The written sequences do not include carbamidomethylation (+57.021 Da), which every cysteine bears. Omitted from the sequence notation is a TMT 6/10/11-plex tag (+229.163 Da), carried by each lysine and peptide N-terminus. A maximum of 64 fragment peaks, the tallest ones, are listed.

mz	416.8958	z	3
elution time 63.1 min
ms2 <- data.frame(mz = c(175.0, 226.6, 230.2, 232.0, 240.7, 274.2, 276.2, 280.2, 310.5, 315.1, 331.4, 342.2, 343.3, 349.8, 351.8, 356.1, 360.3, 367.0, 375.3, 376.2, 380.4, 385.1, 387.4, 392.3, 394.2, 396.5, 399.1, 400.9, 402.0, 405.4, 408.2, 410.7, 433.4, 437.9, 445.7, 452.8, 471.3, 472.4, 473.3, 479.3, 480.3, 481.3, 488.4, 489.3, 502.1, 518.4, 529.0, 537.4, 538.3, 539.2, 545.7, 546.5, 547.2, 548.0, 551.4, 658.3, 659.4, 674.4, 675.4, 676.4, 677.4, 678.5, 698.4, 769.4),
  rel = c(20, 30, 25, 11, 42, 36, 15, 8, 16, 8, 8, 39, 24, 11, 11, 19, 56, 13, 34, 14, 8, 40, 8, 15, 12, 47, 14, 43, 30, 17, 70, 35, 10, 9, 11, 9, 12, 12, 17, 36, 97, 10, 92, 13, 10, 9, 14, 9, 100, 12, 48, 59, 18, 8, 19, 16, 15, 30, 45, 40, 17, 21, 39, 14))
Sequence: IHACYTVR
P(correct): 0.99
Modifications: only the fixed ones
Elemental formula: C52[13C]4H90N15[15N]O14S
Error: +0.6 ppm
Explained intensity: 38%
Backbone bonds with an ion: 6 of 7
Neutral mass: 1247.666 Da
Matched peaks:
- y1+, 175.0
- b2++, 240.7
- y2+, 274.2
- b3++, 276.2
- y5++, 349.8
- b4++, 356.1
- y3+, 375.3
- y6++, 385.1
- b5++, 437.9
- b2+, 480.3
- b2+ iso1, 481.3
- b6++, 488.4
- b7-H2O++, 529.0
- y4+, 538.3
- y4+ iso1, 539.2
- b3+, 551.4
- y5+, 698.4
- y6+, 769.4

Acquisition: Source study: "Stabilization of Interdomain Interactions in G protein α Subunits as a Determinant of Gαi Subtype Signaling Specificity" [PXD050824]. The sample was taken from Homo sapiens. Proximity-labeling proteomics compared the interaction partners of the closely related G protein subunits Gαi1 and Gαi2 to explain why Gαi1 engages targets such as PDZ-RhoGEF more strongly. Labeled proteins were digested on bead, multiplexed with TMT 11-plex and fractionated, so each run mixes all conditions. Digestion: trypsin. Spectra were acquired by CID fragmentation; the instrument was Orbitrap Fusion. Expect fragment mass errors of up to 0.5 m/z.